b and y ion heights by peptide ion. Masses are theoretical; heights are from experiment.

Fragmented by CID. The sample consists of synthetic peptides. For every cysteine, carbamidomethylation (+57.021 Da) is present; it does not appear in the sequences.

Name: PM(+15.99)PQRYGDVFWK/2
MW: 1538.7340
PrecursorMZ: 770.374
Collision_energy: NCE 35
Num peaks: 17
245.095 11 b2
333.192 26 y2
480.261 21 y3
481.213 11 b8++
530.748 5 b9++
579.329 100 y4
604.282 21 b10++
626.308 5 b5
648.330 53 y10++
697.322 26 b11++
721.848 11 y11++
914.441 5 y7
961.420 79 b8
1060.488 21 b9
1207.556 37 b10
1295.653 47 y10
1393.636 11 b11

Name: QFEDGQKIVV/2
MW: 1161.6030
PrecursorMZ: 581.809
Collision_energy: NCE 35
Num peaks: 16
217.155 11 y2
276.134 3 b2
405.177 3 b3
417.193 3 b7++
458.334 8 y4
473.735 32 b8++
517.779 2 y9++
520.204 3 b4
523.269 100 b9++
643.414 3 y6
705.284 11 b6
758.441 5 y7
833.379 6 b7
887.483 5 y8
946.463 19 b8
1045.531 3 b9

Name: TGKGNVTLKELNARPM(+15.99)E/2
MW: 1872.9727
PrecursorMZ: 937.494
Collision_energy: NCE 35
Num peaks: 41
287.171 2 b3
295.096 2 y2
344.193 3 b4
386.222 2 b8++
392.149 26 y3
450.269 2 b9++
458.236 9 b5
514.790 2 b10++
548.250 18 y4
552.279 3 y9++
557.304 56 b6
571.332 2 b11++
619.287 23 y5
628.354 2 b12++
658.352 20 b7
659.345 13 y11++
663.872 2 b13++
708.879 8 y12++
733.330 54 y6
741.923 65 b14++
765.901 7 y13++
771.436 59 b8
790.449 7 b15++
794.412 65 y14++
846.414 76 y7
858.459 21 y15++
863.967 25 b16++
886.970 9 y16++
899.531 54 b9
975.456 99 y8
1028.573 25 b10
1103.551 100 y9
1141.658 33 b11
1216.635 48 y10
1255.700 29 b12
1317.683 93 y11
1326.738 20 b13
1416.752 13 y12
1482.839 43 b14
1530.794 9 y13
1587.816 9 y14

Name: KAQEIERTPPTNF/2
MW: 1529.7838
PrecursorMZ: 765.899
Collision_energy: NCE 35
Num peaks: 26
280.129 2 y2
328.198 2 b3
428.238 4 b7++
457.241 3 b4
478.230 11 y4
478.762 2 b8++
527.288 2 b9++
570.325 8 b5
575.282 100 y5
626.338 18 b11++
666.333 7 y11++
676.330 17 y6
683.360 41 b12++
699.367 11 b6
701.852 2 y12++
832.431 29 y7
855.468 26 b7
956.516 69 b8
961.474 38 y8
1053.569 6 b9
1074.558 25 y9
1150.621 2 b10
1203.600 17 y10
1251.669 4 b11
1331.659 9 y11
1402.696 18 y12

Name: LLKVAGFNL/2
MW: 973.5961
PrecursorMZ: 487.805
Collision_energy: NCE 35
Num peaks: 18
227.175 30 b2
246.145 24 y2
355.270 9 b3
365.237 3 b7++
374.721 4 y7++
393.213 6 y3
422.258 91 b8++
431.263 13 y8++
450.235 36 y4
454.339 13 b4
521.272 12 y5
525.376 51 b5
582.397 8 b6
620.340 18 y6
729.466 37 b7
748.435 100 y7
843.509 22 b8
861.519 10 y8

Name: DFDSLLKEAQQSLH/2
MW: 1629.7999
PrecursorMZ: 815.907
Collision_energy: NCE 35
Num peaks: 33
263.103 9 b2
269.161 7 y2
356.193 14 y3
378.130 8 b3
465.162 11 b4
470.746 5 y8++
484.251 11 y4
510.256 4 b9++
527.288 8 y9++
574.285 1 b10++
578.246 25 b5
583.830 4 y10++
612.310 12 y5
627.346 48 y11++
638.314 6 b11++
681.830 8 b12++
683.347 49 y6
684.859 25 y12++
691.330 32 b6
738.372 2 b13++
758.394 44 y13++
819.425 4 b7
940.485 100 y8
948.467 31 b8
1019.504 31 b9
1053.569 67 y9
1147.563 23 b10
1166.653 9 y10
1253.685 4 y11
1275.622 17 b11
1362.654 11 b12
1368.712 3 y12
1475.738 70 b13

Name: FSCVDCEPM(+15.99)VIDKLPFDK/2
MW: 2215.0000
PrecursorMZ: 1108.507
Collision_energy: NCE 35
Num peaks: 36
395.138 3 b3
409.208 4 y3
494.207 3 b4
506.261 100 y4
609.234 18 b5
619.345 19 y5
659.857 4 y11++
724.379 1 y12++
747.440 51 y6
769.264 4 b6
799.338 1 b13++
804.394 26 y13++
855.880 4 b14++
861.907 11 y14++
862.467 47 y7
898.307 25 b7
904.407 5 b15++
911.442 7 y15++
975.551 27 y8
977.941 7 b16++
991.457 31 y16++
1035.454 35 b17++
1074.619 9 y9
1142.395 4 b9
1221.655 1 y10
1241.464 14 b10
1318.708 85 y11
1354.548 18 b11
1447.750 14 y12
1469.575 23 b12
1597.670 9 b13
1607.781 32 y13
1710.754 76 b14
1722.808 17 y14
1807.806 2 b15
1954.875 4 b16

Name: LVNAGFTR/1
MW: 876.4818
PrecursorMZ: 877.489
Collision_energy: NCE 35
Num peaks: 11
276.167 9 y2
327.203 29 b3
398.240 20 b4
423.235 11 y3
455.261 24 b5
480.257 51 y4
551.294 100 y5
602.330 62 b6
665.337 47 y6
703.377 40 b7
764.405 20 y7